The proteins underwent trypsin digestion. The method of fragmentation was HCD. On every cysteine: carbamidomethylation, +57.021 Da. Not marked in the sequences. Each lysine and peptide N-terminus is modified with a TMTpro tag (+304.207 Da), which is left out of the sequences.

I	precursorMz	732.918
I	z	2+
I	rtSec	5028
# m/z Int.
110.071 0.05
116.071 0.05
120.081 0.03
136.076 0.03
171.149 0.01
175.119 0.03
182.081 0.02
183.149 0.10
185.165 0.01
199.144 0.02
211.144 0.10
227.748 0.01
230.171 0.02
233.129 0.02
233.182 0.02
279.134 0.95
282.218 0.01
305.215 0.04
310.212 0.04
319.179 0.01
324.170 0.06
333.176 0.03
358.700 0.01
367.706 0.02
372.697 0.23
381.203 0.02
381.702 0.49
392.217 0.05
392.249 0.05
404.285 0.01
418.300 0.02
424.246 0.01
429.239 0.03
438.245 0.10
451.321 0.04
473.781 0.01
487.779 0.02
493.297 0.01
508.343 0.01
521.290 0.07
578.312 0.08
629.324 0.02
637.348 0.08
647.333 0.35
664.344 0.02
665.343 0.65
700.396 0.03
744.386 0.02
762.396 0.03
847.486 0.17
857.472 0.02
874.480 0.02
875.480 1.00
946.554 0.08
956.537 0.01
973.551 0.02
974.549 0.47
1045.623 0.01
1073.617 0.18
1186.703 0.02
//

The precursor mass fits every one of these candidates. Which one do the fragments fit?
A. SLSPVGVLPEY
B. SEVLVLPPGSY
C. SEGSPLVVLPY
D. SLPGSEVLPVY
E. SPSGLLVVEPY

The answer is C. How many b and y ions does each candidate match? 2 for A, 3 for B, 12 for C, 4 for D and 4 for E.

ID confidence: 0.99
Annotation:
m/z 182.081: y1
m/z 279.134: y2
m/z 392.217: y3
m/z 392.249: b1
m/z 521.290: b2
m/z 578.312: b3
m/z 665.343: b4
m/z 762.396: b5
m/z 875.480: b6
m/z 974.549: b7
m/z 1073.617: b8
m/z 1186.703: b9
m/z 647.333: b4-H2O
m/z 744.386: b5-H2O
m/z 857.472: b6-H2O
m/z 956.537: b7-H2O
m/z 493.297: a2
m/z 637.348: a4
m/z 847.486: a6
m/z 946.554: a7
m/z 1045.623: a8
m/z 171.149: internal VV-CO
m/z 183.149: internal PL-CO
m/z 199.144: internal VV
m/z 211.144: internal PL
m/z 310.212: internal PLV
m/z 136.076: immonium Y
m/z 305.215: cleaved tag